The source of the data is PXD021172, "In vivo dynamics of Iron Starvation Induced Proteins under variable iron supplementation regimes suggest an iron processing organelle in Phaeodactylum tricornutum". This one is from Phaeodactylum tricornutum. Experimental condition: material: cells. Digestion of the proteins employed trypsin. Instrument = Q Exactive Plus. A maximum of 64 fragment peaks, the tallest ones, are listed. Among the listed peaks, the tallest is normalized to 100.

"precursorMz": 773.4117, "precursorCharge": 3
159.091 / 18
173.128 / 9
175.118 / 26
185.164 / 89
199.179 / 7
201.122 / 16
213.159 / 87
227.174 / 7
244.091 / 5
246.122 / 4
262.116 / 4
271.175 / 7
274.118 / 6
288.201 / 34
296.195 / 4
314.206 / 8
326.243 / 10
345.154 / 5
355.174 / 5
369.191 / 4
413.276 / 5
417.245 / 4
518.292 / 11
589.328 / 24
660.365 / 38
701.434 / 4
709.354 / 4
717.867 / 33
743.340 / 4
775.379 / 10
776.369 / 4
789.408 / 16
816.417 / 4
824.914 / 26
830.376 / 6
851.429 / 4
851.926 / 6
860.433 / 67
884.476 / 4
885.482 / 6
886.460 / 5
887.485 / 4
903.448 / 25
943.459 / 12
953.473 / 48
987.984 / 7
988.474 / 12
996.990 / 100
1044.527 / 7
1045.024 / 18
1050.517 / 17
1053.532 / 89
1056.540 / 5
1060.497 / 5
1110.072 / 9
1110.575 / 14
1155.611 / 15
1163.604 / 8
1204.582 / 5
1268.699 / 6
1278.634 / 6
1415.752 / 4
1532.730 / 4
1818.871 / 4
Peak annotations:
996.99	y17^2
185.16	a2
1053.53	y18^2
213.16	b2
860.43	y15^2
953.47	y16^2
660.37	y6
288.20	y2
717.87	y12^2
824.91	y14^2
175.12	y1
903.45	y8
589.33	y5
1045.02	y18-NH3^2
159.09	Imm-W
1050.52	y9
201.12	int(LS)
789.41	y7
1155.61	b10
1110.58	y19^2 M+1
988.47	y17-NH3^2
518.29	y4
775.38	y13^2
326.24	b3
1110.07	y19^2
173.13	int(LS-CO)
1163.60	y10
314.21	int(LLS)
987.98	y17-H2O^2
271.18	y2-NH3
1044.53	y18-H2O^2
227.17	int(LL)
199.18	int(LL-CO)
1268.70	b11
274.12	int(SW)
1278.63	y11
851.93	y15-NH3^2
413.28	b4
345.15	int(SWA)
244.09	int(NE)
417.25	y3
246.12	int(SW-CO)
1415.75	b12
709.35	y12-NH3^2
884.48	b8
296.20	int(LLS-H2O)
1532.73	y13-NH3
262.12	int(FN)
851.43	y15-H2O^2
Putative peptide: VLLSWAVDRDIFNEAATELR
Chance of being right: 0.99
Modified residues: none
Precursor error: +2.9 ppm
Bond coverage: 19 of 19
From protein: NADH dehydrogenase [ubiquinone] 1 beta subcomplex subunit 9 (PTTT1_LOCUS53143, A0A8J9TZR8)
Location: 12-31
Precursor neutral mass: 2317.213 Da
Stretches of unproven order: none